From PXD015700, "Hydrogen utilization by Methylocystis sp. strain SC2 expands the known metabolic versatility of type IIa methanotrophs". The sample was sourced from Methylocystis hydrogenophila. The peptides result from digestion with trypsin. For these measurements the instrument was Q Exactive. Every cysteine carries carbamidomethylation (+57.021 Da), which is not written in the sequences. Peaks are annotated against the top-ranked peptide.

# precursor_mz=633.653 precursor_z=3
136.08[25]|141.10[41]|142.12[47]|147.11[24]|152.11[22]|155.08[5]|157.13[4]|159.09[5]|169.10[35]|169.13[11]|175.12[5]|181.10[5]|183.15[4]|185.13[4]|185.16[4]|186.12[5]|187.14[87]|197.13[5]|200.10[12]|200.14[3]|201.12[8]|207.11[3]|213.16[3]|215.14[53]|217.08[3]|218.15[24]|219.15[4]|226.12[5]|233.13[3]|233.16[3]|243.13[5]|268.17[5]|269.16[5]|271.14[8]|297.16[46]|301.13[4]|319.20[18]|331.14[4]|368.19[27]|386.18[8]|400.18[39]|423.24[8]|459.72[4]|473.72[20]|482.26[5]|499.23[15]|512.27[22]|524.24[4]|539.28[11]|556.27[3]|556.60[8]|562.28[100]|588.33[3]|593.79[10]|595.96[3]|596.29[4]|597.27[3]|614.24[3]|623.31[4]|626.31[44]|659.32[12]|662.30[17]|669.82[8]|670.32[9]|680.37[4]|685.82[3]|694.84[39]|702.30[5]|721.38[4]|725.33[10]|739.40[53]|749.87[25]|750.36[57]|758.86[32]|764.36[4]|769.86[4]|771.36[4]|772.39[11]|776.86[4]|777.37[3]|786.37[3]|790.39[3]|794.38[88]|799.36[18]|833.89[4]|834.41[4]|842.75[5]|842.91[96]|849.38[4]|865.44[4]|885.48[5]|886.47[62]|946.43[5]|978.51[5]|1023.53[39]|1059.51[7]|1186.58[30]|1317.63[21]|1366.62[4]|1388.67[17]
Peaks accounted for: 147.11: y1, 218.15: y2, 319.20: y3, 482.26: y4, 539.28: y5, 626.31: y6, 739.40: y7, 886.47: y8, 1023.53: y9, 512.27: y9^2, 1186.58: y10, 593.79: y10^2, 1317.63: y11, 659.32: y11^2, 1388.67: y12, 694.84: y12^2, 758.86: y13^2, 794.38: y14^2, 842.91: y15^2, 562.28: y15^3, 595.96: y16^3, 215.14: b2, 200.14: y2-18, 201.12: y2-17, 721.38: y7-18, 749.87: y13-18^2, 750.36: y13-17^2, 197.13: b2-18, 187.14: a2, 141.10: internal-PA-28, 169.10: internal-PA, 200.10: internal-AQ, 271.14: internal-AQA, 297.16: internal-PAQ, 301.13: internal-YH, 331.14: internal-QAM, 368.19: internal-PAQA, 499.23: internal-PAQAM, 662.30: internal-PAQAMY, 136.08: imm(Y), 596.29: y16^3 M+1
Sequences that fit:
1. LTPAQAMYHFLSGYTAK (secure, 99%)
Monoisotopic mass: 1897.9397 Da; Intensity explained: 75%; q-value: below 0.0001; Protein match: Phosphoenolpyruvate carboxykinase (ATP) (pckA, A0A3G8M7U6)